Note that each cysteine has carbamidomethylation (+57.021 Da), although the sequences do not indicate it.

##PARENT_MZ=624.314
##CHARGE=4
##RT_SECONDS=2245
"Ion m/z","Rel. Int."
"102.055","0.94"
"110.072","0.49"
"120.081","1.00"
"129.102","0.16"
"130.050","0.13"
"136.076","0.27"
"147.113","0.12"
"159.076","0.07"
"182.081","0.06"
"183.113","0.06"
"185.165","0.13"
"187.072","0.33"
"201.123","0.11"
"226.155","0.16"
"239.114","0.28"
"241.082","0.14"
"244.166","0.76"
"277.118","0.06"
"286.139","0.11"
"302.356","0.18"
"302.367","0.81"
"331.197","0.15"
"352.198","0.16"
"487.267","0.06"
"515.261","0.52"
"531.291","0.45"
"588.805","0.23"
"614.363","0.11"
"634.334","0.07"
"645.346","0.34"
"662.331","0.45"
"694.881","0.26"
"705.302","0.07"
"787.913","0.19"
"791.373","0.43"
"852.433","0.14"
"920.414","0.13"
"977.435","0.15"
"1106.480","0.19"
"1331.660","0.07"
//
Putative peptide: HTLYFEEGEVIDYRPVNTSPK [0.98]
Theoretical neutral mass: 2493.2176 Da | Share of listed intensity explained: 79% | Bond coverage: 13 of 20 | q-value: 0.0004 | Protein match: Succinate dehydrogenase flavoprotein subunit (sdhA, A0AAN5KTJ4) | Organism: Legionella pneumophila | Order not shown by the fragments: H1-T2, V10-I11, Y13-T18
Annotation: imm(E) = 102.055, imm(H) = 110.072, imm(F) = 120.081, y1-18 = 129.102, imm(Y) = 136.076, y1 = 147.113, EG-28 internal = 159.076, EG internal = 187.072, y2-18 = 226.155, b2 = 239.114, y2 = 244.166, FE internal = 277.118, GEV internal = 286.139, y3 = 331.197, b3 = 352.198, a4 = 487.267, b4 = 515.261, y9^2+ = 531.291, y10^2+ = 588.805, a5 = 634.334, b5 = 662.331, y12^2+ = 694.881, y14^2+ = 787.913, b6 = 791.373, y15^2+ = 852.433, b7 = 920.414, b8 = 977.435, b9 = 1106.480

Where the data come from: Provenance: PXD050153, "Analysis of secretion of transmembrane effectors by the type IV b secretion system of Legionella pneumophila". This sample is of Legionella pneumophila origin. Protein cleavage by trypsin. Instrument used: Q Exactive. Fragmentation used: HCD.